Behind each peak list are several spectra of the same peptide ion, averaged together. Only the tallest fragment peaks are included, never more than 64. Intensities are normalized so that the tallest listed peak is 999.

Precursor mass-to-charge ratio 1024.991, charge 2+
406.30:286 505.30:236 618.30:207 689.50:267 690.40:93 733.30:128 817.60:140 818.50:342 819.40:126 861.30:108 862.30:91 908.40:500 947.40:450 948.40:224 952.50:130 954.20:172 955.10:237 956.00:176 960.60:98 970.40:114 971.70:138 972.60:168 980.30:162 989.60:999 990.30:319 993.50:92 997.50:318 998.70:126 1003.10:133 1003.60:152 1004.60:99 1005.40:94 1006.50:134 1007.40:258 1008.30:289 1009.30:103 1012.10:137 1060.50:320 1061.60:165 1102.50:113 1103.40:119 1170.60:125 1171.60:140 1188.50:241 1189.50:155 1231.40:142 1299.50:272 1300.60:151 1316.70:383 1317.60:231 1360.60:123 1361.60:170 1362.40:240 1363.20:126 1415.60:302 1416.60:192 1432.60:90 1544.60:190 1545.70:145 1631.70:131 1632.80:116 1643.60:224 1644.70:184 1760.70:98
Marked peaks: 406.30 (y3), 618.30 (y5), 689.50 (y6), 818.50 (y7), 947.40 (y8), 1060.50 (y9), 1188.50 (y10), 1316.70 (y11), 1415.60 (y12), 1631.70 (y14), 1760.70 (y15), 733.30 (b6), 861.30 (b7), 989.60 (b8), 1102.50 (b9), 1231.40 (b10), 1360.60 (b11), 1643.60 (b14), 1170.60 (y10-H2O), 1171.60 (y10-NH3), 1299.50 (y11-NH3), 505.30 (y4 or b4), 1544.60 (b13 or y13), 690.40 (y6 13C), 819.40 (y7 13C), 948.40 (y8 13C), 1061.60 (y9 13C), 1189.50 (y10 13C), 1300.60 (y11-NH3 13C), 1317.60 (y11 13C), 1416.60 (y12 13C), 1632.80 (y14 13C), 1644.70 (b14 13C)
Top candidate: KC[Carbamidomethyl]ESEVQQLEEALVC[Carbamidomethyl]AR
Confidence in the match: 99%
Modified residues: carbamidomethylation on C2 and carbamidomethylation on C15; Monoisotopic mass: 2047.9667 Da; Explained intensity: 59%; Bonds covered: 11 of 16; Stretches of unproven order: K1-C2, S4-E5, L13-V14, C15-R17

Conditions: Origin (species): Rattus norvegicus. The data were collected using CID fragmentation. Expect fragment mass errors of up to 0.5 m/z.